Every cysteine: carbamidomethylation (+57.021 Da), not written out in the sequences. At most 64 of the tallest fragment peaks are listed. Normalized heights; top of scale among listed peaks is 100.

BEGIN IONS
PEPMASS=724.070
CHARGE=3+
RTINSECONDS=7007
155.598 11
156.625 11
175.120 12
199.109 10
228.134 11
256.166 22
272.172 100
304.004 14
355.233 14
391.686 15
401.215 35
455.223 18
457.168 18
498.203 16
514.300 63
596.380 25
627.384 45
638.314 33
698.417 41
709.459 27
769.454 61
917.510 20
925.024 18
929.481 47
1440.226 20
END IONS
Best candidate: VGVVQLLLSSNMCAALLEPR
Assignment confidence: 99%
Formula: C94H164N26O28S2 | Share of listed intensity explained: 71% | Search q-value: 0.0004 | Protein match: Caskin-1 (Caskin1, Q6P9K8) | Protein's organism: Mus musculus | Neutral mass: 2169.188 Da
Labelled peaks: y1 = 175.120, VQ internal = 228.134, b3 = 256.166, y2 = 272.172, b4 = 355.233, y3 = 401.215, y4 = 514.300, b6 = 596.380, y5 = 627.384, y6 = 698.417, b7 = 709.459, y7 = 769.454, y8 = 929.481

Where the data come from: The sample originates from Mus musculus. Sample details: material: brain tryptic digest; dose: 100 ng peptide injected. For digestion, trypsin was used. Note that the data were acquired on Q Exactive with HCD fragmentation.